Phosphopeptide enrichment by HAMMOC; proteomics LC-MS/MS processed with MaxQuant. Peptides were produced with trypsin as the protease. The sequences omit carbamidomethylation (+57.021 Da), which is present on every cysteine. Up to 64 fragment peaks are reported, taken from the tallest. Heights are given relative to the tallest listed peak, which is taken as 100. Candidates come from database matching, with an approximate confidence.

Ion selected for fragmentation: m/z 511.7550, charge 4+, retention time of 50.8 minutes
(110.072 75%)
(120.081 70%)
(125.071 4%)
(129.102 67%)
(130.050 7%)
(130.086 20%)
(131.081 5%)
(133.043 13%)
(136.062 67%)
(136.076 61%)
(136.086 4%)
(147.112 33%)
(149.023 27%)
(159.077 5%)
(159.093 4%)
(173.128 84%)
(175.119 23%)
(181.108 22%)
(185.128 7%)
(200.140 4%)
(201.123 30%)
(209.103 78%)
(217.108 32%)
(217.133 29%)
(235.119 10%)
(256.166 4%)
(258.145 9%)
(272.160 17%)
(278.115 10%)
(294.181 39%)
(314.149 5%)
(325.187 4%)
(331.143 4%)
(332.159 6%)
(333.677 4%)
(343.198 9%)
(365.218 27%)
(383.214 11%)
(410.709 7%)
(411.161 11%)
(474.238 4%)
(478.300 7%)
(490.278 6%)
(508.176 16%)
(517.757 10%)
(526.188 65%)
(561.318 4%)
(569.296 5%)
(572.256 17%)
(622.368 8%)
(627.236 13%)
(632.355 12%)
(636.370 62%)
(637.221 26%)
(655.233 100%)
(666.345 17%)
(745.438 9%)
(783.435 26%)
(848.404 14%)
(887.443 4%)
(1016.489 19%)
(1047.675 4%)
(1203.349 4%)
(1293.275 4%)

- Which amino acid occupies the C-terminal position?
  R, arginine.

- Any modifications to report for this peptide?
  Nope.

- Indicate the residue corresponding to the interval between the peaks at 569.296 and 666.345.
  Gap of 97.049 observed, consistent with residue mass 97.053 for proline (P).

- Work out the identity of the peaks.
    175.119 y1
  383.214 y3
  569.296 y4
  666.345 y5
  333.677 y5^2+
  572.256 b4
  848.404 b6
  474.238 b7^2+
  517.757 b8^2+
  1016.489 b8-18
  110.072 imm H
  133.043 imm C(cam)
  136.076 imm Y
  159.093 imm W

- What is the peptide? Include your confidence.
  1) DRYHLYVSLACPWAHR: secure, 99%
Likely co-fragmented peptide: HASDDEPFSALAFK (3+), giving y1 147.112, b2 209.103, y2 294.181, y3 365.218, b4 411.161, y4 478.300, b5 526.188, y6 636.370, b6 655.233, y7 783.435